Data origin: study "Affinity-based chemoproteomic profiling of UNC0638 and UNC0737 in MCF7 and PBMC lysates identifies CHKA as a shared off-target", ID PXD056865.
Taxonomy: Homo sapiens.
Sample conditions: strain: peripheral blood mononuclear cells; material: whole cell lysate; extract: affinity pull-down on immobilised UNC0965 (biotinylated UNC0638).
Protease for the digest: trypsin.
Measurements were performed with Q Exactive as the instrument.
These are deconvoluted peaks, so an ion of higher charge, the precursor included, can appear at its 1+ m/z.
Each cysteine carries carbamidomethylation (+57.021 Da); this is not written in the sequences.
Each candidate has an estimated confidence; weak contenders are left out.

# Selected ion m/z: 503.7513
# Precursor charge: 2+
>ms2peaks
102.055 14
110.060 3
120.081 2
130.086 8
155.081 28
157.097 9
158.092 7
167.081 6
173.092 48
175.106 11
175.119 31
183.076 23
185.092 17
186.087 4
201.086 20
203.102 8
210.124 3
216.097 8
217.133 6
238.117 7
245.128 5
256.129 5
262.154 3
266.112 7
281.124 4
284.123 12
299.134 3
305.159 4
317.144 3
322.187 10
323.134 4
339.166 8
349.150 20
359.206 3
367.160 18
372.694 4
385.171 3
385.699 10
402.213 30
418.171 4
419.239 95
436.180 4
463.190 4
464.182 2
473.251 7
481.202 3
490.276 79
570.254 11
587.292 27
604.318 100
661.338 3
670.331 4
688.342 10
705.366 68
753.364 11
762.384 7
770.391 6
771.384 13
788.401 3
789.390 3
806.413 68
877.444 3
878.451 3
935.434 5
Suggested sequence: EATTNAPFR
Confidence: 0.99
Calculated mass: 1005.4880 Da; Error: +0.1 ppm; Bond coverage: 8 of 8; From protein: Leukocyte elastase inhibitor (SERPINB1, P30740); Protein positions: 178-186; Protein's organism: Homo sapiens; Precursor neutral mass: 1005.488 Da; Order not fixed by the main ion series: none
Fragment annotation: y(1) (175.12), y(2) (322.19), y(3) (419.24), y(4) (490.28), y(5) (604.32), y(6) (705.37), y(7) (806.41), y(8) (877.44), b(2) (201.09), y(1)-NH3 (158.09), y(2)-NH3 (305.16), y(3)-NH3 (402.21), y(4)-NH3 (473.25), y(5)-NH3 (587.29), y(6)-NH3 (688.34), y(7)-H2O (788.40), y(7)-NH3 (789.39), b(2)-H2O (183.08), b(3)-H2O (284.12), b(4)-H2O (385.17), b(6)-H2O (570.25), a(1) (102.06), a(2) (173.09), int(TT-CO) (175.11), int(TT-H2O) (185.09), int(NA) (186.09), int(TT) (203.10), int(TN) (216.10), int(PF-CO) (217.13), int(PF) (245.13), int(TTN-H2O) (299.13), int(TTN) (317.14), immonium F (120.08), y(8) M+1 (878.45)